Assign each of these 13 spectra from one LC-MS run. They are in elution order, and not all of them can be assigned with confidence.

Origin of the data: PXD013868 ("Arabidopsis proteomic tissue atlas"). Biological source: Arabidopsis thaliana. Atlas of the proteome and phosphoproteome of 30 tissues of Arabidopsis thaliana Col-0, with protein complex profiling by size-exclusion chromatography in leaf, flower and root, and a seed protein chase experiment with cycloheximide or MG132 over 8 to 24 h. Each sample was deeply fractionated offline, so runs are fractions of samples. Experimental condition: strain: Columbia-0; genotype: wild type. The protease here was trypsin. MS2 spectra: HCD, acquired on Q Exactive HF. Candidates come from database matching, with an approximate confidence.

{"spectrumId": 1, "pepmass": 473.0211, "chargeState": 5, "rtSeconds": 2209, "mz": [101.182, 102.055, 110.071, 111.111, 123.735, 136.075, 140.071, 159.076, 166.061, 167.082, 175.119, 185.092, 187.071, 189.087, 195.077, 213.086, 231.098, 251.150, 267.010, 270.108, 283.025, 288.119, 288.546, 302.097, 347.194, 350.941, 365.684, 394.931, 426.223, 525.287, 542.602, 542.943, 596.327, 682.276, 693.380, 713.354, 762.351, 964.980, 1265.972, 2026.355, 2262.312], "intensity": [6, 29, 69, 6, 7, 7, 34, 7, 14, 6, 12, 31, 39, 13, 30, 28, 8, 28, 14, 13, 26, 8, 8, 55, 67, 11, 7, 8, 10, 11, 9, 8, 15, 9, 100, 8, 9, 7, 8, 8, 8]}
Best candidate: ETGETSESDNHIDIHPAVNHR via the M+3 peak
Reliability: 85%
Modifications: none; Elemental formula: C96H148N32O38; Source protein: Uncharacterized protein At1g03900 (At1g03900, Q681Q7); Species: Arabidopsis thaliana
Ion assignments:
* 175.119 = y1+
* 426.223 = y3+
* 525.287 = y4+
* 596.327 = y5+
* 693.380 = y6+
* 347.194 = y6++
* 231.098 = b2+
* 288.119 = b3+
* 213.086 = b2-H2O+
* 270.108 = b3-H2O+
* 102.055 = a1+
* 159.076 = internal TG
* 187.071 = internal GE
* 189.087 = internal TS
* 251.150 = internal HI
* 110.071 = imm H

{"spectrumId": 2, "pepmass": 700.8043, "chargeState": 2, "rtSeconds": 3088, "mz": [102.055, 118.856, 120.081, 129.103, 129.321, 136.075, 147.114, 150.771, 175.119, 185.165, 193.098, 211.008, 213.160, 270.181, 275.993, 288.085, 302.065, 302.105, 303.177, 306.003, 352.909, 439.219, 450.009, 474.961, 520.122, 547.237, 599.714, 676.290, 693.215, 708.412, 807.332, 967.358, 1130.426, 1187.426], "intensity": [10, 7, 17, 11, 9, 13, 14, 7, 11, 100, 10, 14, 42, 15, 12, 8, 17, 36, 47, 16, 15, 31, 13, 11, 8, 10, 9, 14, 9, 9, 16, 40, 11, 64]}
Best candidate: LVGYC(cam)MEEDQR via the M+1 peak
Reliability: 99%
Modifications: carbamidomethylation on C5; Elemental formula: C57H90N16O21S2
Ion assignments:
* 175.119 = y1+
* 303.177 = y2+
* 676.290 = y5+
* 807.332 = y6+
* 967.358 = y7+
* 1130.426 = y8+
* 213.160 = b2+
* 270.181 = b3+
* 185.165 = a2+
* 102.055 = imm E
* 136.075 = imm Y

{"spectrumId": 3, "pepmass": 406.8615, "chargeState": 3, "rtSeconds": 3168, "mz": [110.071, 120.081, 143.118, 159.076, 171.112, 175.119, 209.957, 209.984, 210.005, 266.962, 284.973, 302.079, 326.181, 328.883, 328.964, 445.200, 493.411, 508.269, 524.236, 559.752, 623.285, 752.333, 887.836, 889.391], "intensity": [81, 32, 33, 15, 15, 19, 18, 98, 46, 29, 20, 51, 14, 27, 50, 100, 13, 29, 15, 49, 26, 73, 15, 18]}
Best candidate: VASAHEDFWR via the M+1 peak
Reliability: 99%
Modifications: none; Elemental formula: C55H76N16O16
Ion assignments:
* 175.119 = y1+
* 508.269 = y3+
* 623.285 = y4+
* 752.333 = y5+
* 889.391 = y6+
* 445.200 = y6++
* 524.236 = y8++
* 559.752 = y9++
* 171.112 = b2+
* 143.118 = a2+
* 159.076 = internal AS
* 110.071 = imm H
* 120.081 = imm F

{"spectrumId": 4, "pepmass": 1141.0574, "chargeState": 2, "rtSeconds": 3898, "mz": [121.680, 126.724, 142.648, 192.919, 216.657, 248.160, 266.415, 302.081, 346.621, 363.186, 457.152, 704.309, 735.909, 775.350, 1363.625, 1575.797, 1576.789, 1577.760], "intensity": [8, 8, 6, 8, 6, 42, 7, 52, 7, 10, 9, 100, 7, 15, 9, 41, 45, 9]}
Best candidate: RYEIVNGTTEVELAPEDDTK via the M+2 peak
Reliability: 55%
Ion assignments:
* 248.160 = y2+
* 363.186 = y3+
* 704.309 = y6+
* 775.350 = y7+
* 1575.797 = b14+
* 1576.789 = b14+ 13C

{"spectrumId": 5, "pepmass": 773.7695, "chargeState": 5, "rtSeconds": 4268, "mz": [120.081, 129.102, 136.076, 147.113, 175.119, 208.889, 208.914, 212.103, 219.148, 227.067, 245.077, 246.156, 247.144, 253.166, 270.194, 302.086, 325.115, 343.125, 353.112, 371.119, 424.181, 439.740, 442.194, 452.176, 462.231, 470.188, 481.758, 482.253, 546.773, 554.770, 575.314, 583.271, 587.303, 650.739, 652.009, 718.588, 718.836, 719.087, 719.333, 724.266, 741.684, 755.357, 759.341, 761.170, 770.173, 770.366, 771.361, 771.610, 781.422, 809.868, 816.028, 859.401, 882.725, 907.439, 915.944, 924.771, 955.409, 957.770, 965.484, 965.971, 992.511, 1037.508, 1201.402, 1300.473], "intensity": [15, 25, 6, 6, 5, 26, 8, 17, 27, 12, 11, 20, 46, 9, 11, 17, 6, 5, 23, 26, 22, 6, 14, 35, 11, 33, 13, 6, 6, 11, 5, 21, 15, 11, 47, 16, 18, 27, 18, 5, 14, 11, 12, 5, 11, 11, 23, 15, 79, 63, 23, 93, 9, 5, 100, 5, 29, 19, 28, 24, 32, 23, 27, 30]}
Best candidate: LRPGEIDPNPEAKPARPDPVDM(ox)DEDEKEMLSEAR via the M+2 peak
Reliability: 55%
Competing matches: LRPGEIDPNPEAKPARPDPVDMDEDEKEM(ox)LSEAR via the M+2 peak (confidence 35%)
These differ only in where the modification sits.
Ion assignments (first sequence):
* 175.119 = y1+
* 246.156 = y2+
* 462.231 = y4+
* 575.314 = y5+
* 482.253 = y8++
* 546.773 = y9++
* 955.409 = y16++
* 816.028 = y21+++
* 957.770 = y25+++
* 270.194 = b2+
* 781.422 = b7+
* 439.740 = b8++
* 992.511 = b9+
* 652.009 = b18+++
* 253.166 = b2-NH3+
* 424.181 = internal DPNP

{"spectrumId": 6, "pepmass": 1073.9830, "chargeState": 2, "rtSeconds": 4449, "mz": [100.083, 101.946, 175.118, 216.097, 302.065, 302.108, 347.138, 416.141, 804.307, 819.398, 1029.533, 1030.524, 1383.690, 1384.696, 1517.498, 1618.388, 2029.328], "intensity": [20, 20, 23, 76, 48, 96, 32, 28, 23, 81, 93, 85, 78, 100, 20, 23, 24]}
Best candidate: TNMAGDGDPQEPLPEGFVDR via the M+2 peak
Reliability: 90%
Modifications: none; Elemental formula: C90H137N25O34S
Ion assignments:
* 175.118 = y1+
* 819.398 = y7+
* 1029.533 = y9+
* 1383.690 = y12+
* 216.097 = b2+
* 347.138 = b3+
* 1384.696 = y12+ 13C

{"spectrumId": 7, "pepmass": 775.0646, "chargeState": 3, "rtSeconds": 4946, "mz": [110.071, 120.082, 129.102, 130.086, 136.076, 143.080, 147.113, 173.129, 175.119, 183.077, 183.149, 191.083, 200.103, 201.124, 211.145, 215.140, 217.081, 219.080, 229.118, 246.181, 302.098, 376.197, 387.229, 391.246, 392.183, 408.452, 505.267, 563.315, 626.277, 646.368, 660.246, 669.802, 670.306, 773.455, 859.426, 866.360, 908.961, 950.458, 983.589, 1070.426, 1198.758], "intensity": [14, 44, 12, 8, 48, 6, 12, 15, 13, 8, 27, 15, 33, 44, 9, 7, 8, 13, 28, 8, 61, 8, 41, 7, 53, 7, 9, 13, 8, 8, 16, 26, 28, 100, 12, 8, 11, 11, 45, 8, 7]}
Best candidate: DLYLVHDEHESPLPLTVTSR via the M+2 peak
Reliability: 90%
Modifications: none; Elemental formula: C103H161N27O34
Ion assignments:
* 175.119 = y1+
* 563.315 = y5+
* 773.455 = y7+
* 387.229 = y7++
* 983.589 = y9+
* 859.426 = y15++
* 908.961 = y16++
* 229.118 = b2+
* 392.183 = b3+
* 505.267 = b4+
* 626.277 = b10++
* 669.802 = b11++
* 201.124 = a2+
* 183.149 = internal PL-CO
* 211.145 = internal PL
* 215.140 = internal LT
* 217.081 = internal ES
* 110.071 = imm H
* 136.076 = imm Y
* 670.306 = b11++ 13C

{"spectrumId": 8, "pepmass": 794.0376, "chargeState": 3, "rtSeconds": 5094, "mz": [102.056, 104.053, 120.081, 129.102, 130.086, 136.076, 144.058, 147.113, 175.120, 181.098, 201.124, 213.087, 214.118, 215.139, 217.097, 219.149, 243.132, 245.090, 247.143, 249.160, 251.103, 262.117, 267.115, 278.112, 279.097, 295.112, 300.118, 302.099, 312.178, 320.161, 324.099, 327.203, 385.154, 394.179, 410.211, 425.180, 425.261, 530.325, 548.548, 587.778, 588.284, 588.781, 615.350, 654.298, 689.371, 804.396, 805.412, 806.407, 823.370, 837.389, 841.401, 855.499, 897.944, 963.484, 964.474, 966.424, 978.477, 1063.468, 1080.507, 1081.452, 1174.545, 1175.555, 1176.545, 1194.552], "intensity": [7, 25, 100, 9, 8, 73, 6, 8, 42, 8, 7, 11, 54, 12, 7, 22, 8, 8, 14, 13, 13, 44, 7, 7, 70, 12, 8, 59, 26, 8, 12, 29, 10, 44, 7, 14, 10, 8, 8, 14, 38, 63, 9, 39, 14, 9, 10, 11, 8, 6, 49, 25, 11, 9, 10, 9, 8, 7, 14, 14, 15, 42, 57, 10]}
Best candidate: FNYC(cam)LPYINNPYKVDDSEK via the M+1 peak
Reliability: 90%
Modifications: carbamidomethylation on C4; Elemental formula: C108H155N25O34S
Ion assignments:
* 147.113 = y1+
* 1080.507 = y9+
* 1194.552 = y10+
* 841.401 = y14++
* 897.944 = y15++
* 262.117 = b2+
* 425.180 = b3+
* 129.102 = y1-H2O+
* 130.086 = y1-NH3+
* 966.424 = y8-NH3+
* 1176.545 = y10-H2O+
* 588.781 = y10-H2O++
* 245.090 = b2-NH3+
* 102.056 = imm E
* 120.081 = imm F
* 136.076 = imm Y

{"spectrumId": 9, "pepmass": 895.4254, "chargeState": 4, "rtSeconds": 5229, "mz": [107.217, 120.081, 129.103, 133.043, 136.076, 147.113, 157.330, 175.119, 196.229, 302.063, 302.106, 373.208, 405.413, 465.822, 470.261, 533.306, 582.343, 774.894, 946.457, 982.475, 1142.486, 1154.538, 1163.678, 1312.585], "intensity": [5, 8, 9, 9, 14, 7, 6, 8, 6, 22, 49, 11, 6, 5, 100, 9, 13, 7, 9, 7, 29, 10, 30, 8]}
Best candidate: KTVGILESHVVPPSDDSELTC(cam)GIC(cam)FDSYPPEK via the M+2 peak
Reliability: 60%
Ion assignments:
* 147.113 = y1+
* 373.208 = y3+
* 470.261 = y4+
* 1142.486 = y9+
* 1312.585 = y11+
* 1163.678 = b11+
* 582.343 = b11++
* 129.103 = y1-H2O+
* 120.081 = imm F
* 133.043 = imm C(cam)
* 136.076 = imm Y

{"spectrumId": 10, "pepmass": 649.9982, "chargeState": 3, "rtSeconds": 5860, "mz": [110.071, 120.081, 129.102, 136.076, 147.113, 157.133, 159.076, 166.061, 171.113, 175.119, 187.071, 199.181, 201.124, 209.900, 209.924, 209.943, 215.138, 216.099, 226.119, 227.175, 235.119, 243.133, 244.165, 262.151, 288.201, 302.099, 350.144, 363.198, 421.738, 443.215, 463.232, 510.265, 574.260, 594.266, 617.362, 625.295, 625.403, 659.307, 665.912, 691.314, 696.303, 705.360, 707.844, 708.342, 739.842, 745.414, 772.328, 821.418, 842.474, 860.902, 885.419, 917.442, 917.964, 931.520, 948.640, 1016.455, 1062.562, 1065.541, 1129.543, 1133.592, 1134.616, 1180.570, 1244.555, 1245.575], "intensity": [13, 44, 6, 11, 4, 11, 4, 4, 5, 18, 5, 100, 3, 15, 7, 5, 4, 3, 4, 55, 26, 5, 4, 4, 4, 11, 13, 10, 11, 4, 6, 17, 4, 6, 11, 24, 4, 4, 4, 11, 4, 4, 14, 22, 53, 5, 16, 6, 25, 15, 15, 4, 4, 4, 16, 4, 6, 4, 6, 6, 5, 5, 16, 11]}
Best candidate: LLLEPHDLMLM(ox)DFTSR via the M+1 peak
Reliability: 99%
Modifications: oxidation on M11; Elemental formula: C86H139N21O26S2
Ion assignments:
* 175.119 = y1+
* 262.151 = y2+
* 363.198 = y3+
* 510.265 = y4+
* 625.295 = y5+
* 772.328 = y6+
* 885.419 = y7+
* 443.215 = y7++
* 1016.455 = y8+
* 1129.543 = y9+
* 1244.555 = y10+
* 691.314 = y11++
* 739.842 = y12++
* 860.902 = y14++
* 917.442 = y15++
* 227.175 = b2+
* 931.520 = b8+
* 1062.562 = b9+
* 821.418 = y7-CH4SO+
* 1065.541 = y9-CH4SO+
* 1180.570 = y10-CH4SO+
* 707.844 = y12-CH4SO++
* 199.181 = a2+
* 215.138 = internal LE-CO
* 235.119 = internal PH
* 243.133 = internal LE
* 350.144 = internal PHD
* 463.232 = internal PHDL
* 594.266 = internal PHDLM
* 110.071 = imm H
* 120.081 = imm F
* 708.342 = y12-CH4SO++ 13C

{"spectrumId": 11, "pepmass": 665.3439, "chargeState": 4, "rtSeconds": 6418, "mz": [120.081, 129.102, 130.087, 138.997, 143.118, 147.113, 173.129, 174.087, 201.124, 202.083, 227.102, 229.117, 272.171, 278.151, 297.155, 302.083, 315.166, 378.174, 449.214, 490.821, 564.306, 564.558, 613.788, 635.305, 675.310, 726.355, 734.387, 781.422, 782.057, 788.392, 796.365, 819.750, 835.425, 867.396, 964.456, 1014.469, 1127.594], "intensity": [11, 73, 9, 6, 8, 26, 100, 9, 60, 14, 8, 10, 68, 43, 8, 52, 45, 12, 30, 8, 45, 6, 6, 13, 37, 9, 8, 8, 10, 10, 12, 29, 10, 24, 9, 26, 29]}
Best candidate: SLIEKEEHEVEGAIKETVEVEMK via the M+2 peak
Reliability: 90%
Modifications: none; Elemental formula: C114H190N28O42S; Source protein: SWI/SNF complex subunit SWI3B (SWI3B, Q84JG2); Species: Arabidopsis thaliana
Ion assignments:
* 147.113 = y1+
* 278.151 = y2+
* 635.305 = y5+
* 734.387 = y6+
* 835.425 = y7+
* 964.456 = y8+
* 781.422 = y14++
* 201.124 = b2+
* 726.355 = b13++
* 129.102 = y1-H2O+
* 130.087 = y1-NH3+
* 173.129 = a2+

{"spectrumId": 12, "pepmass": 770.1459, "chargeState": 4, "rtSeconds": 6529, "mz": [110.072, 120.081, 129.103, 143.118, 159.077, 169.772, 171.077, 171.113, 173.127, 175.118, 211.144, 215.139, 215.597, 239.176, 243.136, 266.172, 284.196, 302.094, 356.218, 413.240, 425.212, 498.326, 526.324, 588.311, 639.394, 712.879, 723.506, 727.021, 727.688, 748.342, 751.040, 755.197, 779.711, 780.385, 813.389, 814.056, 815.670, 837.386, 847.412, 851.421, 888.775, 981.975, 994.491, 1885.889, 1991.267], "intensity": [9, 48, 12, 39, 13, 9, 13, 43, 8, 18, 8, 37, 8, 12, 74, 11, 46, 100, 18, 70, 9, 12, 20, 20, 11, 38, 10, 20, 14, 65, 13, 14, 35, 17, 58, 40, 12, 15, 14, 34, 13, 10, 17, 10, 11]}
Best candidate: GLLEILTSASEYDM(ox)IPIRPGEEDTVRR via the M+1 peak
Reliability: 90%
Modifications: oxidation on M14; Elemental formula: C132H218N36O46S
Ion assignments:
* 175.118 = y1+
* 266.172 = y4++
* 712.879 = y12++
* 981.975 = y16++
* 727.021 = y18+++
* 779.711 = y20+++
* 813.389 = y21+++
* 888.775 = y23+++
* 171.113 = b2+
* 284.196 = b3+
* 413.240 = b4+
* 526.324 = b5+
* 143.118 = a2+
* 498.326 = a5+
* 356.218 = internal LLE

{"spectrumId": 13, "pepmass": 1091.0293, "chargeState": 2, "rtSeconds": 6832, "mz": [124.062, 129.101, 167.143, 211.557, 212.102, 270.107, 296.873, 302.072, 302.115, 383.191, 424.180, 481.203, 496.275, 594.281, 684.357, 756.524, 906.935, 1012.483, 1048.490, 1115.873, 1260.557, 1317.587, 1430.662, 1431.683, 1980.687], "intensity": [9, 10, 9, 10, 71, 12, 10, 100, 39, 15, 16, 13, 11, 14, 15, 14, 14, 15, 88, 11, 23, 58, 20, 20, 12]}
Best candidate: GVPNPDGIIGPDPFYFGFDR via the M+1 peak
Reliability: 90%
Modifications: none; Elemental formula: C103H142N24O29
Ion assignments:
* 1048.490 = y8+
* 1260.557 = y10+
* 1317.587 = y11+
* 1430.662 = y12+
* 906.935 = y16++
* 1012.483 = y18++
* 129.101 = a2+
* 270.107 = internal PDG
* 383.191 = internal PDGI
* 424.180 = internal PNPD
* 481.203 = internal PNPDG
* 496.275 = internal PDGII